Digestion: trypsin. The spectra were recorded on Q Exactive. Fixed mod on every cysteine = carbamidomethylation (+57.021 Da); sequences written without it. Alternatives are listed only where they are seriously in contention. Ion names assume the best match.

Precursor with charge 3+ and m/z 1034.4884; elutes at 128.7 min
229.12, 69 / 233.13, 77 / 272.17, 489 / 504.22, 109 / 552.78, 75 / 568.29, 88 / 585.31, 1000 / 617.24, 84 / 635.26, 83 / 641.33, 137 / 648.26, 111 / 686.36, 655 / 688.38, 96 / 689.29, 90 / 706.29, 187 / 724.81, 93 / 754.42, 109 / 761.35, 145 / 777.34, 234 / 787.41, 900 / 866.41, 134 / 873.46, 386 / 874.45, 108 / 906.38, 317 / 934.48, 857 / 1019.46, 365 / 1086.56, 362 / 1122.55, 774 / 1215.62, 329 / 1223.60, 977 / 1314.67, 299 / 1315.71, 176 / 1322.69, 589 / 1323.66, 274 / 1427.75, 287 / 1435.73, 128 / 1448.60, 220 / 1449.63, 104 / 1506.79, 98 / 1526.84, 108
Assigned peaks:
| m/z | ion |
|---|---|
| 585.31 | y5 |
| 1223.60 | y11 |
| 787.41 | y7 |
| 934.48 | y8 |
| 1122.55 | y10 |
| 686.36 | y6 |
| 1322.69 | y12 |
| 1019.46 | b10 |
| 906.38 | b9 |
| 777.34 | b8 |
| 1448.60 | b15 |
| 706.29 | b7 |
| 1435.73 | y13 |
| 504.22 | b5 |
| 1506.79 | y14 |
| 568.29 | y5-NH3 |
| 617.24 | b6-H2O |
| 635.26 | b6 |
| 552.78 | y10-H2O^2+ |
Possible peptides:
- AMVDSMAAEIGDEGAFAIVTSTFTTPNQAR (prob. 99%)
Formula: C132H209N35O47S2 | Mass error: -1.5 ppm | Matched intensity: 66% | Neutral mass: 3100.443 Da | Stretches of unproven order: A1-S5, G11-A15, S21-T22, P26-R30